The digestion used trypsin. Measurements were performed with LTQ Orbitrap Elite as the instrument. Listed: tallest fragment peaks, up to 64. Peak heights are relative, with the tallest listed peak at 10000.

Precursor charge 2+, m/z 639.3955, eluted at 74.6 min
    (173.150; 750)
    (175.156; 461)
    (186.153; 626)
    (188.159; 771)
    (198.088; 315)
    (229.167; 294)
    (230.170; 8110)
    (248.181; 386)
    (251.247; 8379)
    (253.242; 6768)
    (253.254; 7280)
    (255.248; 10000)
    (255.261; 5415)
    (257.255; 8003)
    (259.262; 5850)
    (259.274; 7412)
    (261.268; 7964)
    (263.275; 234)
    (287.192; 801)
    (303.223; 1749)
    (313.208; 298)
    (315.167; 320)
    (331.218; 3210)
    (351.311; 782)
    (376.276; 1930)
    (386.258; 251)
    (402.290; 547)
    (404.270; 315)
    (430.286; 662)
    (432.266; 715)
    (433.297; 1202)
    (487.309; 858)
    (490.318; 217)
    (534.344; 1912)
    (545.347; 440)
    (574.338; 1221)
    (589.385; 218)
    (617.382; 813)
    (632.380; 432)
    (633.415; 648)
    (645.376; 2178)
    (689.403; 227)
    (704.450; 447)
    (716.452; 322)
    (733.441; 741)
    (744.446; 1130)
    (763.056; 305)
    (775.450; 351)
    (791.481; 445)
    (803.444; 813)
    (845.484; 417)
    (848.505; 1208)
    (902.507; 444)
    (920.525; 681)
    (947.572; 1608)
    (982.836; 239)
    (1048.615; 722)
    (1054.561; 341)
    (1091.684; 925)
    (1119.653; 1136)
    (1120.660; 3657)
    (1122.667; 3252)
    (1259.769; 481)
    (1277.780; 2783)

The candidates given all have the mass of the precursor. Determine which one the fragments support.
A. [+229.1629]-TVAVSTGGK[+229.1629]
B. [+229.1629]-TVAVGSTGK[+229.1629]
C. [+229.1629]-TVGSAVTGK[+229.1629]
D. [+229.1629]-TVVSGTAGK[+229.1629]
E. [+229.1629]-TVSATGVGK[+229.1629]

C. Matched b and y ions stand at 9 for A, 10 for B, 16 for C, 8 for D and 10 for E.

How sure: confident, 99%
Annotated peaks: 230.170 [tag ion] | 303.223 [a1] | 331.218 [b1] | 376.276 [y1] | 402.290 [a2] | 430.286 [b2] | 433.297 [y2] | 487.309 [b3] | 534.344 [y3] | 574.338 [b4] | 617.382 [a5] | 633.415 [y4] | 645.376 [b5] | 704.450 [y5] | 716.452 [a6] | 744.446 [b6] | 791.481 [y6] | 845.484 [b7] | 848.505 [y7] | 902.507 [b8] | 947.572 [y8] | 1277.780 [parent]